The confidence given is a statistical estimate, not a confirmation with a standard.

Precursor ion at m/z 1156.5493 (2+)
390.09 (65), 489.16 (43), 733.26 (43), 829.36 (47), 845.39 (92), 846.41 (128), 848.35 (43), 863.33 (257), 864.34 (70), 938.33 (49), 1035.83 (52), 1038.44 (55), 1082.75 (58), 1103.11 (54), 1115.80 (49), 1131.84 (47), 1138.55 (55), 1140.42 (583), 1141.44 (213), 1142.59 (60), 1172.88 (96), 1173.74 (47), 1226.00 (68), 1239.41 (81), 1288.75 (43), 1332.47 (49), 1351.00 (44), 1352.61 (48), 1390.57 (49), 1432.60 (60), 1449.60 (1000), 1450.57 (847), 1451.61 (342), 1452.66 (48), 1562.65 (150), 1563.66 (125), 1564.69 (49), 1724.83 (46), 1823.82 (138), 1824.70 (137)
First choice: NQFVTC[+57.0215]IPLVSDNEEDLYR
Certainty: near certain
Modifications: carbamidomethylation on C6; Molecular formula: C100H154N26O35S; Calculated monoisotopic mass: 2311.0791 Da; Share of listed intensity explained: 75%; Bond coverage: 8 of 18; Protein match: 3-dehydroquinate dehydratase (aroD, A0ABT5UUH1); Location: 5-23; Observed mass: 2311.084 Da; Order not fixed by the main ion series: N1-F3, T5-C6, S11-D12, N13-R19
Explained peaks: 938.33 [y7+], 1140.42 [y9+], 1239.41 [y10+], 1352.61 [y11+], 1449.60 [y12+], 1562.65 [y13+], 1823.82 [y15+], 390.09 [b3+], 489.16 [b4+], 863.33 [b7+], 1432.60 [y12-NH3+], 733.26 [b6-NH3+], 845.39 [b7-H2O+], 846.41 [b7-NH3+], 864.34 [b7+ 13C], 1141.44 [y9+ 13C], 1450.57 [y12+ 13C], 1563.66 [y13+ 13C], 1824.70 [y15+ 13C]

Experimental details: Species sampled: Eubacterium limosum. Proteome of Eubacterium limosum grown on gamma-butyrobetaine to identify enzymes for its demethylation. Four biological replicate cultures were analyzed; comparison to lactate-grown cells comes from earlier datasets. Recorded for this sample: strain: ATCC 8486; genome: CP019962.1; material: cells; treatment: gamma-butyrobetaine as growth substrate; dose: 50 mM; medium: defined anaerobic low salt medium. The proteins were cleaved with trypsin. Which instrument? Orbitrap Fusion. Fragment tolerance: 0.5 m/z.